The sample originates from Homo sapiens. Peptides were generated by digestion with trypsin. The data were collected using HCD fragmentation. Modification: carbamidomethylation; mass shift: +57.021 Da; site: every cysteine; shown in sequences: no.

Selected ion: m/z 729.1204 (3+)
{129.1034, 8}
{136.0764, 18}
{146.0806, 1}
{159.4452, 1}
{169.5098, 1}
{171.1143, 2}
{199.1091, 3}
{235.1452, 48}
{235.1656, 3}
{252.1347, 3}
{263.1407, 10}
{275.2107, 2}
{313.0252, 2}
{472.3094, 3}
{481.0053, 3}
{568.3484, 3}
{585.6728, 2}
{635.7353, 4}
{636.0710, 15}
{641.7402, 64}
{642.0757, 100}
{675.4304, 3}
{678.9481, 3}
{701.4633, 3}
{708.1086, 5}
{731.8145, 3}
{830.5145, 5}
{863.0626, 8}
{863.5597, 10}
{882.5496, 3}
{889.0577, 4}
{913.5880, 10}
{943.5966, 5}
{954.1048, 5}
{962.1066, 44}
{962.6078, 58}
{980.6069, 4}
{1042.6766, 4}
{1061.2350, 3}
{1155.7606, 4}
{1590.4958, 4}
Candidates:
1. YVPTAGKLTVIVLEAKNLKK 90%
Modified residues: none; Formula: C102H177N25O27; Theoretical neutral mass: 2184.3246 Da; Precursor error: +6.8 ppm; Backbone bonds with an ion: 9 of 19; Protein: Synaptotagmin-5 (SYT5, O00445); Protein positions: 249-268
Peak labels: {"y2": 275.21, "y6": 701.46, "y7": 830.51, "y8": 943.60, "y8^2": 472.31, "y9": 1042.68, "y10": 1155.76, "y16^2": 863.06, "y17^2": 913.59, "y18^2": 962.11, "y18^3": 641.74, "b2": 263.14, "y1-H2O": 129.10, "a2": 235.15, "int PTAGKL": 568.35, "immonium Y": 136.08, "y18^3 M+1": 642.08, "y16^2 M+1": 863.56, "y18^2 M+1": 962.61}